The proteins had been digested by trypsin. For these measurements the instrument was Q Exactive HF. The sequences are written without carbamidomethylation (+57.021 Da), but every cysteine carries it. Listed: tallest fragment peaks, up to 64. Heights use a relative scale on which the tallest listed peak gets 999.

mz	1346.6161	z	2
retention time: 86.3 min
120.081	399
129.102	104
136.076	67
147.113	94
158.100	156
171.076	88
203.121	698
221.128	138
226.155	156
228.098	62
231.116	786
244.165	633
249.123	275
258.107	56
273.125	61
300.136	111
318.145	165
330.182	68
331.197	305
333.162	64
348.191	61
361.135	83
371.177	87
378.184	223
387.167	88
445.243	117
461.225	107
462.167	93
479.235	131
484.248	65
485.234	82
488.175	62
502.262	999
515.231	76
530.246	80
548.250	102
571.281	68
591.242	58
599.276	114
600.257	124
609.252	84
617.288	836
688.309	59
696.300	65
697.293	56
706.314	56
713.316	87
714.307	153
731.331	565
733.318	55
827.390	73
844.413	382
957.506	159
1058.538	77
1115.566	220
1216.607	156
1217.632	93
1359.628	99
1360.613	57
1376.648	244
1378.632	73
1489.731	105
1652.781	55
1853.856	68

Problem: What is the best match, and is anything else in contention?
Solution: MVFTSSADGGSYICTGTLLNN(+0.98)GNSPK, very high, 99%

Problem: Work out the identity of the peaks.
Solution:
m/z 147.113: y1
m/z 244.165: y2
m/z 331.197: y3
m/z 445.243: y4
m/z 502.262: y5
m/z 617.288: y6
m/z 731.331: y7
m/z 844.413: y8
m/z 957.506: y9
m/z 1058.538: y10
m/z 1115.566: y11
m/z 1216.607: y12
m/z 1376.648: y13
m/z 1489.731: y14
m/z 1652.781: y15
m/z 1853.856: y18
m/z 231.116: b2
m/z 378.184: b3
m/z 479.235: b4
m/z 129.102: y1-H2O
m/z 226.155: y2-H2O
m/z 484.248: y5-H2O
m/z 485.234: y5-NH3
m/z 599.276: y6-H2O
m/z 600.257: y6-NH3
m/z 713.316: y7-H2O
m/z 714.307: y7-NH3
m/z 827.390: y8-NH3
m/z 1359.628: y13-NH3
m/z 461.225: b4-H2O
m/z 548.250: b5-H2O
m/z 203.121: a2
m/z 221.128: internal FT-CO
m/z 249.123: internal FT
m/z 330.182: internal VFT-H2O
m/z 348.191: internal VFT
m/z 361.135: internal SSAD
m/z 120.081: immonium F
m/z 136.076: immonium Y

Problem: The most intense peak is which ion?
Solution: Peak at m/z 502.262, assigned y5: the last 5 residues (GNSPK), charge 1+.